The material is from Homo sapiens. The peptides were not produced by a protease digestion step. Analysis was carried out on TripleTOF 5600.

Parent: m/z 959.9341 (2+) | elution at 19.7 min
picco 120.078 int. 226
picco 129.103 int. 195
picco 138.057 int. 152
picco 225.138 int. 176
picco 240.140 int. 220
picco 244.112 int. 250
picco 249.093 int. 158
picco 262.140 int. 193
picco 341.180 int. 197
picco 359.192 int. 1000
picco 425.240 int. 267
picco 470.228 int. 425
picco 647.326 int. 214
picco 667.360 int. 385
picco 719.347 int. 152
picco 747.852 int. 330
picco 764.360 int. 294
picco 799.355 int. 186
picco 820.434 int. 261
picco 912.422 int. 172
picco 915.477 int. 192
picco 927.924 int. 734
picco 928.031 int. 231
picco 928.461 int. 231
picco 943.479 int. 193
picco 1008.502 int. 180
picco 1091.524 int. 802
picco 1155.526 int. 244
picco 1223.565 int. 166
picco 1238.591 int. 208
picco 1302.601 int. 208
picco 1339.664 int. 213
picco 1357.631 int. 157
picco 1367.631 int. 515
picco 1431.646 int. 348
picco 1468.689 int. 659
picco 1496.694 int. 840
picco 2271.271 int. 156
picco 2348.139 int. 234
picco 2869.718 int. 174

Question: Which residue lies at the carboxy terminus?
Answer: Lysine, K.

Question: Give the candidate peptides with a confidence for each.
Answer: [-17.0265]-QPTDM[+15.9949]RALQDFEEPDK
Probability correct: 99%

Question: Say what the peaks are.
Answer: y3 359.19, b13-CH4SO 1496.69, b10-CH4SO 1091.52, b12-CH4SO 1367.63, y4-H2O 470.23, b12 1431.65, y12++ 747.85, y6 764.36, b10 1155.53, Imm-F 120.08, b11-CH4SO 1238.59, b11 1302.60, y3-H2O 341.18, y1-H2O 129.10, y2 262.14, b7 799.36, b8 912.42

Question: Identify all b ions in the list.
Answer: b7, b8, b10, b11 and b12.

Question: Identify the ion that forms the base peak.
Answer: The peak at m/z 359.192 is the ion y3, which here means the last 3 residues (PDK), charge 1+.